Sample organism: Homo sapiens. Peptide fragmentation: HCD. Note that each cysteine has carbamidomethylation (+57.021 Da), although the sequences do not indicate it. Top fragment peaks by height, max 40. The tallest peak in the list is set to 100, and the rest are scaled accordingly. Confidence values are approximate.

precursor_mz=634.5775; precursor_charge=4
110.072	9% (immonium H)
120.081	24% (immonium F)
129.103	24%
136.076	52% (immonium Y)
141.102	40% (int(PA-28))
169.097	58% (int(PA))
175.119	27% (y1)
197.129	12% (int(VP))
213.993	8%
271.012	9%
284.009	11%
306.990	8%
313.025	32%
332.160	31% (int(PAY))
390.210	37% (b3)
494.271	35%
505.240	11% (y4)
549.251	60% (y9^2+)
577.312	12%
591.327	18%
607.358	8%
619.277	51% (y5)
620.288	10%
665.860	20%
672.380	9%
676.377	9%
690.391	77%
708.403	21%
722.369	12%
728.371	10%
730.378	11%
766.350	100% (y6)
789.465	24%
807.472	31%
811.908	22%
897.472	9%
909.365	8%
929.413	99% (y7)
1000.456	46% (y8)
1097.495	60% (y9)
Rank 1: [Acetyl]-AYLGGKVHSAVITVPAYFNDSQR - high
Modifications: acetylation on the N-terminus; Formula: C115H175N31O34; Calculated monoisotopic mass: 2534.2918 Da; Cleavages seen: 8 of 22; From protein: Heat shock-related 70 kDa protein 2 (HSPA2, P54652); Protein's organism: Homo sapiens